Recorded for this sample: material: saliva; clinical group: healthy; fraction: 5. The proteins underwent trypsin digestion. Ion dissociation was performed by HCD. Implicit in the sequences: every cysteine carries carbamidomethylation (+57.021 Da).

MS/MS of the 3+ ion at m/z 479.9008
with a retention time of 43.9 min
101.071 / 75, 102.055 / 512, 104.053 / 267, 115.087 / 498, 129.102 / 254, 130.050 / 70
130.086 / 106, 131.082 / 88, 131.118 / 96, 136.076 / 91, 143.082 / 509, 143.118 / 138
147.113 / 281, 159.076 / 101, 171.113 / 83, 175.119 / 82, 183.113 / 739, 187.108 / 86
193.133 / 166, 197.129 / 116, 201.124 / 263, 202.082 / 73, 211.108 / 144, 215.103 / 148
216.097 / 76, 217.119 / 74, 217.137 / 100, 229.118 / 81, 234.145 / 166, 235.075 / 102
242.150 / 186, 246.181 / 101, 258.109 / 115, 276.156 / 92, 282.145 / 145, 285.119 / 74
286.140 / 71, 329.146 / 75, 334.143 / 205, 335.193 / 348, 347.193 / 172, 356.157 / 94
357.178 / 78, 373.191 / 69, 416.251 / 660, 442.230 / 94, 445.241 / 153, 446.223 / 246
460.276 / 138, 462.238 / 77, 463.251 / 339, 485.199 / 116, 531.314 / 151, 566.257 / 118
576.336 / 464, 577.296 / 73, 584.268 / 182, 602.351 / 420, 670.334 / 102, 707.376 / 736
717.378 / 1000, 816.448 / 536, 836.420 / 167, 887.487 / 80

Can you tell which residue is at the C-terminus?
Lysine, written K.

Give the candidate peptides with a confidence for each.
EVASNTEMIQTSK
Est. probability: 0.99

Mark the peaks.
101.071 = immonium Q, 102.055 = a1, 104.053 = immonium M, 129.102 = y1-H2O, 130.086 = y1-NH3, 147.113 = y1, 201.124 = a2, 211.108 = b2-H2O, 217.119 = y2-NH3, 229.118 = b2, 234.145 = y2, 282.145 = b3-H2O, 335.193 = y3, 373.191 = int. MIQ, 445.241 = y4-H2O, 446.223 = y4-NH3, 463.251 = y4, 576.336 = y5, 584.268 = b6-H2O, 707.376 = y6, 836.420 = y7

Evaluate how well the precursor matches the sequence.
theoretical_mz=479.9012; error=-0.8 ppm.

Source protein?
Keratin, type I cytoskeletal 15 (KRT15, P19012), residues 307 to 319.

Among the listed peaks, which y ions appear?
y1, y2, y3, y4, y5, y6 and y7.

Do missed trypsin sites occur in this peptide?
Zero.